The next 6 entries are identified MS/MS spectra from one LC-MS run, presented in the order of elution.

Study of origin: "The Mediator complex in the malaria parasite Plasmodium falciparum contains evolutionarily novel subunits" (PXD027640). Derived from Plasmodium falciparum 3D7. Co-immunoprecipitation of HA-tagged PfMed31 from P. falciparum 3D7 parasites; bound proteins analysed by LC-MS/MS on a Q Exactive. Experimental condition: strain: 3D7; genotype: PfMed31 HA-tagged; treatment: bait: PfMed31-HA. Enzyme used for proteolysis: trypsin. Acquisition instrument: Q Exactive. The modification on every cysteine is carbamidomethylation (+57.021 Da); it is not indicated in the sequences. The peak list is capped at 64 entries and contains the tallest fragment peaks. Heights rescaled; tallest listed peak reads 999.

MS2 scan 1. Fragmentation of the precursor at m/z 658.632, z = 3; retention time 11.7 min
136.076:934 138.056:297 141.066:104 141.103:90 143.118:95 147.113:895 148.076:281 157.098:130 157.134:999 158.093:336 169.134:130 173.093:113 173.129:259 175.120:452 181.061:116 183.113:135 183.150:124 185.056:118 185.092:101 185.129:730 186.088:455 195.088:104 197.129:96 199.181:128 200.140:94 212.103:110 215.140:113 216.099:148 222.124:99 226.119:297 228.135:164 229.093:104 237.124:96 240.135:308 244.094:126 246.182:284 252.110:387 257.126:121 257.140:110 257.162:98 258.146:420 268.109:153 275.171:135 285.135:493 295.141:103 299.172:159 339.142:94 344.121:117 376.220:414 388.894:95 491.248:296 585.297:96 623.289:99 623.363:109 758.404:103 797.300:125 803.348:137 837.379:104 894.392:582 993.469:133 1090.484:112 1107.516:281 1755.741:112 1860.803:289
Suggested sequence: IANAMNDHNVGTNMDTQK (99%)
Elemental formula: C78H128N26O30S2
From protein: Insulinase, putative (PF3D7_1118300, Q8III5)
Taxon: Plasmodium falciparum
Identified fragments:
m/z 157.134: a2
m/z 147.113: y1
m/z 185.129: b2
m/z 258.146: y2-NH3
m/z 376.220: y3
m/z 491.248: y4
m/z 1860.803: y17
m/z 1107.516: y10
m/z 299.172: b3
m/z 275.171: y2
m/z 993.469: y9
m/z 257.126: internal ANA
m/z 1090.484: y10-NH3
m/z 837.379: y7
m/z 257.162: y2-H2O
m/z 237.124: y4-H2O(2+)

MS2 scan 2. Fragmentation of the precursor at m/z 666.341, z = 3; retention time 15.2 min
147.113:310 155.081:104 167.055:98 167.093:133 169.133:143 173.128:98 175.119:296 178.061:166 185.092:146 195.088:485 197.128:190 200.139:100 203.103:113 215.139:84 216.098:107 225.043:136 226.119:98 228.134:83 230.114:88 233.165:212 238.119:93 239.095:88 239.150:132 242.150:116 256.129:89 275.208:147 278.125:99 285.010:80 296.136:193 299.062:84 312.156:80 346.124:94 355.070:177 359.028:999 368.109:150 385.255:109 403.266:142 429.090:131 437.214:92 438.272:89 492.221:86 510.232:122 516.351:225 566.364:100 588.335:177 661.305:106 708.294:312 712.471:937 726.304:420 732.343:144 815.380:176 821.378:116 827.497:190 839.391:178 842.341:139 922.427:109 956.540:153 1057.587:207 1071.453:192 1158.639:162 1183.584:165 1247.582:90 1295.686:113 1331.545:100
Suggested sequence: GHTVDSELTTEDPVIQKK (99%)
Elemental formula: C85H141N23O32
From protein: Uncharacterized protein (PF3D7_0108300, Q8I259)
Taxon: Plasmodium falciparum
Identified fragments:
m/z 712.471: y6
m/z 195.088: b2
m/z 726.304: b7
m/z 708.294: b7-H2O
m/z 147.113: y1
m/z 516.351: y4
m/z 1057.587: y9
m/z 296.136: b3
m/z 827.497: y7
m/z 197.128: internal PV
m/z 839.391: b8
m/z 1158.639: y10
m/z 956.540: y8
m/z 275.208: y2
m/z 185.092: internal TT-H2O
m/z 732.343: b14-H2O(2+)
m/z 169.133: internal PV-CO
m/z 403.266: y3
m/z 167.093: a2
m/z 510.232: b5
m/z 242.150: internal IQ
m/z 821.378: b8-H2O
m/z 203.103: internal TT
m/z 922.427: b9-H2O
m/z 385.255: y3-H2O
m/z 566.364: internal PVIQK
m/z 278.125: b3-H2O
m/z 346.124: internal TED
m/z 438.272: internal PVIQ
m/z 492.221: b5-H2O
m/z 215.139: internal LT
m/z 312.156: internal DPV

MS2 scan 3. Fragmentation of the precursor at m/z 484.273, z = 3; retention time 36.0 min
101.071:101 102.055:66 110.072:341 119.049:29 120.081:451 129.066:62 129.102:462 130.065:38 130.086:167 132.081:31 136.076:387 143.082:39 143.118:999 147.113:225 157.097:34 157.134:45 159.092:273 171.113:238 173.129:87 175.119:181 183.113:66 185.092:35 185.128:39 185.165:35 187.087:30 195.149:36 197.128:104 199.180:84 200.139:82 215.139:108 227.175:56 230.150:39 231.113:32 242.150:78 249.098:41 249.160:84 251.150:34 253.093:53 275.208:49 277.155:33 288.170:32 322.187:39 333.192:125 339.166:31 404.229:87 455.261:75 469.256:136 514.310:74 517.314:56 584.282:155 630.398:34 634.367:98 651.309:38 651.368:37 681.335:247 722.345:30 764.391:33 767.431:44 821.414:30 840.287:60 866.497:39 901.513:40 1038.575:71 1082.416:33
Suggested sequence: GIIEHDGVLLAWK (99%)
Elemental formula: C68H107N17O18
From protein: Coatomer subunit delta (PF3D7_1134800, Q8II16)
Taxon: Plasmodium falciparum
Identified fragments:
m/z 143.118: a2
m/z 129.102: y1-H2O
m/z 110.072: imm. H
m/z 159.092: imm. W
m/z 171.113: b2
m/z 147.113: y1
m/z 130.086: y1-NH3
m/z 333.192: y2
m/z 404.229: y3
m/z 1038.575: y9
m/z 102.055: imm. E
m/z 517.314: y4
m/z 901.513: y8
m/z 630.398: y5
m/z 821.414: b8
m/z 722.345: b7

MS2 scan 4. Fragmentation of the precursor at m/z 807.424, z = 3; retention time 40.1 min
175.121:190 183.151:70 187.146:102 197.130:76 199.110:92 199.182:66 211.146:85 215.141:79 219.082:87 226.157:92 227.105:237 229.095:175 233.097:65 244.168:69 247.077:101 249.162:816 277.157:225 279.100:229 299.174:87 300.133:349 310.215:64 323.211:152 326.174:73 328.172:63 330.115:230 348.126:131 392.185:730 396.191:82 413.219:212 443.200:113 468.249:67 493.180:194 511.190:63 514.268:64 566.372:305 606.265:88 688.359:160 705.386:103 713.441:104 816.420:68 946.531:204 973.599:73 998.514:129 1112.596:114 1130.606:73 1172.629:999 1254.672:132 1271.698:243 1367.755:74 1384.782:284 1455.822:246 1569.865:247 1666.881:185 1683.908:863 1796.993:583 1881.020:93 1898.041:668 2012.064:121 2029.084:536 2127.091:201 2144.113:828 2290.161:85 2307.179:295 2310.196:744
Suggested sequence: IYDMTINNALVPEIQPYNRR (90%)
Elemental formula: C107H170N30O32S
From protein: High molecular weight rhoptry protein 2 (RhopH2, C0H571)
Taxon: Plasmodium falciparum
Identified fragments:
m/z 1172.629: y9
m/z 1683.908: y14
m/z 2144.113: y18
m/z 249.162: a2
m/z 392.185: b3
m/z 1898.041: y16
m/z 1796.993: y15
m/z 2029.084: y17
m/z 300.133: internal NNA
m/z 2307.179: y19
m/z 1384.782: y11
m/z 1569.865: y13
m/z 1455.822: y12
m/z 1271.698: y10
m/z 227.105: internal PE
m/z 330.115: internal DMT-H2O
m/z 279.100: internal YD
m/z 277.157: b2
m/z 413.219: internal INNA
m/z 946.531: y7
m/z 2127.091: y18-NH3
m/z 175.121: y1
m/z 1666.881: y14-NH3
m/z 229.095: internal NN
m/z 688.359: y5-NH3
m/z 1254.672: y10-NH3
m/z 348.126: internal DMT
m/z 2012.064: y17-NH3
m/z 705.386: y5
m/z 187.146: internal TI-CO
m/z 247.077: internal DM
m/z 1881.020: y16-NH3
m/z 199.110: internal PE-CO
m/z 606.265: b5-H2O
m/z 219.082: internal DM-CO
m/z 299.174: internal NAL
m/z 2290.161: y19-NH3
m/z 215.141: internal TI
m/z 197.130: internal VP
m/z 1367.755: y11-NH3
m/z 326.174: internal VPE
m/z 816.420: y6-NH3
m/z 468.249: internal PEIQ
m/z 233.097: internal MT
m/z 310.215: internal LVP
m/z 511.190: internal YDMT

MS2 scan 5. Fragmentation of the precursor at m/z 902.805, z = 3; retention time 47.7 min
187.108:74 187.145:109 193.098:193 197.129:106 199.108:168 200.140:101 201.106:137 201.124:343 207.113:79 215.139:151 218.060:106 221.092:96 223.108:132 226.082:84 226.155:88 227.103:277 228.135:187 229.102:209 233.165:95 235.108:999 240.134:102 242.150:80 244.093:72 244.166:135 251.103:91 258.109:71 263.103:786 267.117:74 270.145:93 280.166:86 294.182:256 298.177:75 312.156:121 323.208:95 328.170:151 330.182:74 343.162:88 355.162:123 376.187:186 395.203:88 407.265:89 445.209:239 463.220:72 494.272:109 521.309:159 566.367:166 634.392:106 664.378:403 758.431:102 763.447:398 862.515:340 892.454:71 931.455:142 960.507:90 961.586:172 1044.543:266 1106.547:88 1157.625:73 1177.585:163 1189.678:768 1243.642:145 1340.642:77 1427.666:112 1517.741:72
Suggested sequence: KEIVEACTIIECAPMVVVGIVGYR (90%)
Elemental formula: C119H200N30O35S3
From protein: 60S ribosomal protein L3 (PF3D7_1027800, Q8IJC6)
Taxon: Plasmodium falciparum
Identified fragments:
m/z 1189.678: y11
m/z 664.378: y6
m/z 763.447: y7
m/z 862.515: y8
m/z 1044.543: b9
m/z 961.586: y9
m/z 328.170: internal PMV
m/z 931.455: b8
m/z 494.272: y4
m/z 240.134: b2-H2O
m/z 395.203: y3
m/z 1157.625: b10
m/z 1517.741: b13

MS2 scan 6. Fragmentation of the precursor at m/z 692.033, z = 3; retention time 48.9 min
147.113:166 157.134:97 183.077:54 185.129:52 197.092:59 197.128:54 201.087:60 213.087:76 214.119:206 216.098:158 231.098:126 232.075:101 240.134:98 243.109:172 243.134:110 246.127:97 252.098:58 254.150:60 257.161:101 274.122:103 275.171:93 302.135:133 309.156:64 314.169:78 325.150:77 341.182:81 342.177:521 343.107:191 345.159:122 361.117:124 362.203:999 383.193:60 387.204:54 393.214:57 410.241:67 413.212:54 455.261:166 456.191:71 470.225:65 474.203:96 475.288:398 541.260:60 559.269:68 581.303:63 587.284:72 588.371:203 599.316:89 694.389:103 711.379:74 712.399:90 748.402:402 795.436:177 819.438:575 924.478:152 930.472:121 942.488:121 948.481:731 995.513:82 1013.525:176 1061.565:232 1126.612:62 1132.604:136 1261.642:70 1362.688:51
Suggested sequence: VNQIGSITEAIEACLLSQK (99%)
Elemental formula: C88H152N24O31S
From protein: Enolase (ENO, Q8IJN7)
Taxon: Plasmodium falciparum
Identified fragments:
m/z 362.203: y3
m/z 948.481: y8
m/z 819.438: y7
m/z 342.177: b3
m/z 748.402: y6
m/z 475.288: y4
m/z 1061.565: y9
m/z 214.119: b2
m/z 588.371: y5
m/z 343.107: internal EAC-H2O
m/z 795.436: b8-H2O
m/z 1013.525: b10
m/z 243.109: internal NQ
m/z 455.261: b4
m/z 147.113: y1
m/z 216.098: internal SQ
m/z 924.478: b9-H2O
m/z 1132.604: y10
m/z 302.135: internal TEA
m/z 231.098: internal TE
m/z 361.117: internal EAC
m/z 345.159: internal ACL
m/z 942.488: b9
m/z 930.472: y8-H2O
m/z 243.134: internal IE
m/z 274.122: internal CL
m/z 694.389: b7-H2O
m/z 257.161: y2-H2O
m/z 232.075: internal AC
m/z 157.134: internal AI-CO
m/z 246.127: internal CL-CO
m/z 474.203: internal IEAC
m/z 275.171: y2
m/z 712.399: b7
m/z 599.316: b6
m/z 995.513: b10-H2O
m/z 314.169: internal EAI
m/z 325.150: b3-NH3
m/z 213.087: internal TE-H2O
m/z 1261.642: y11
m/z 581.303: b6-H2O
m/z 1126.612: b11
m/z 201.087: internal EA
m/z 197.092: b2-NH3
m/z 413.212: internal NQIG
m/z 387.204: internal CLL
m/z 183.077: internal EA-H2O
m/z 185.129: internal AI
m/z 1362.688: y12